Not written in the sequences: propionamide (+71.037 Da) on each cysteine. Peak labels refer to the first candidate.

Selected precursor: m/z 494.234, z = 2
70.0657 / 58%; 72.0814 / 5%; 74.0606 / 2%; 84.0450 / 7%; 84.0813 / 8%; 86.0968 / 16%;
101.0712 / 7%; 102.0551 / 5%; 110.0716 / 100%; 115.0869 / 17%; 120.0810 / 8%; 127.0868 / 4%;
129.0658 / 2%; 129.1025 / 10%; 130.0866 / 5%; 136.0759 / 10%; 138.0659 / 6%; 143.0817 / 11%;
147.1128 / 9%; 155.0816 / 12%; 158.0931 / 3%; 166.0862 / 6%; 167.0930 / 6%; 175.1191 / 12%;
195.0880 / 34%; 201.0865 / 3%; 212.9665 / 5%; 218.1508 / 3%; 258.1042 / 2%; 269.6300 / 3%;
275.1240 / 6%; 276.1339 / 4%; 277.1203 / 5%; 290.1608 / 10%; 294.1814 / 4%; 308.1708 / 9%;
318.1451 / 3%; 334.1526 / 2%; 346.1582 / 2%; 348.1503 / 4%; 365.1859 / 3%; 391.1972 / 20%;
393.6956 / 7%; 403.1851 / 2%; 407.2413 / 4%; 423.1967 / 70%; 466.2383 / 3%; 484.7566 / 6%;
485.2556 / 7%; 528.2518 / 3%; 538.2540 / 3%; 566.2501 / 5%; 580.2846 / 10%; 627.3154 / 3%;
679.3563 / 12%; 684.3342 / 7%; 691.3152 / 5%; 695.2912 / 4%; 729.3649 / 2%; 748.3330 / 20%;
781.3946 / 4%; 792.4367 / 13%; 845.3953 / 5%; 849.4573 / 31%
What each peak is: 147.1128 (y1 +K) | 218.1508 (y2 +A) | 365.1859 (y3 +M(+15.99)) | 528.2518 (y4 +Y) | 691.3152 (y5 +Y) | 346.1582 (y5++) | 748.3330 (y6 +G) | 845.3953 (y7 +P) | 423.1967 (y7++) | 143.0817 (b2 +AA) | 129.1025 (y1-H2O) | 130.0866 (y1-NH3) | 627.3154 (y5-CH4SO) | 684.3342 (y6-CH4SO) | 781.3946 (y7-CH4SO) | 391.1972 (y7-CH4SO++) | 115.0869 (a2) | 318.1451 (int. PGY) | 70.0657 (imm. P) | 84.0813 (imm. K-NH3) | 136.0759 (imm. Y)
Peptide matches:
- AAPGYYM(+15.99)AK: 0.99
Elemental formula: C45H66N10O13S
Calculated mass: 986.4532 Da
Intensity explained: 41%
Cleavages seen: 7 of 8
Source protein: Glycogen phosphorylase, liver form (PYGL, Q0VCM4)
Location: 610-618
Stretches of unproven order: none
Further peaks fit a co-eluting peptide: HGLVNAGYR, 2+, precursor 493.76. Ions: 175.1191 (y1) | 195.0880 (b2) | 308.1708 (b3) | 407.2413 (b4) | 466.2383 (y4) | 580.2846 (y5) | 679.3563 (y6) | 792.4367 (y7) | 849.4573 (y8)

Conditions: This one is from Bos taurus. Recorded for this sample: strain: German Holstein; material: kidney cortex and medulla; medium: total mixed ration, 15% crude protein. Protease: trypsin. The instrument in this experiment was Q Exactive HF.